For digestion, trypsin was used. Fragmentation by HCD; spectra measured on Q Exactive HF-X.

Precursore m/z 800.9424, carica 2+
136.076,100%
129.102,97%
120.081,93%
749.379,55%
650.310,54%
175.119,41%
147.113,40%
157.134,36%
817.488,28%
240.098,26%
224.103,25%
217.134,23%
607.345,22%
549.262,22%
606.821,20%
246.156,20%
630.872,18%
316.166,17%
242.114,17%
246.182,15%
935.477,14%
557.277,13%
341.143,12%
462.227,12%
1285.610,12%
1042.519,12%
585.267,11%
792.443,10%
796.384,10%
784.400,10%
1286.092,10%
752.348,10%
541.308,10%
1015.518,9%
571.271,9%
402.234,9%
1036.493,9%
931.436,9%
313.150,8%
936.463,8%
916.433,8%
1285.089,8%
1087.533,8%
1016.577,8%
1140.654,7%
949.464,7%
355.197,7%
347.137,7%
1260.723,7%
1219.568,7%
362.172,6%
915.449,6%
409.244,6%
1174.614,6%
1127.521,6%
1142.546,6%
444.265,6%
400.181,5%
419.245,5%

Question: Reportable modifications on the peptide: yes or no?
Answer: Yes, this peptide has cyclisation to pyroglutamate on the N-terminus.

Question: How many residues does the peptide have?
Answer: 14 residues long.

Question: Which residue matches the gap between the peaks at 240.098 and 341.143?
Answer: The distance between the peaks is 101.045, which fits the residue mass of threonine (T), 101.048.

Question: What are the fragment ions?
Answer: {"imm. F": 120.081, "y1-H2O": 129.102, "imm. Y": 136.076, "y1": 147.113, "b2": 240.098, "y2": 246.182, "a3": 313.150, "PFA internal": 316.166, "b3": 341.143, "PTY internal": 362.172, "y3": 409.244, "b5": 585.267, "y5": 607.345, "y11++": 630.872, "b7": 784.400, "y7": 817.488}

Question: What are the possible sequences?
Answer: [Gln->pyro-Glu]-QQTPFAKPLPTYVK (almost certain)
Another precursor seems to contribute: ALMGSFDDKVEDHGVVM[Oxidation]SHPVGIMPGSASTSVVTSSEAR (5+), giving y1 175.119, y2 246.156, y5 549.262, y6 650.310, y7 749.379, y9 935.477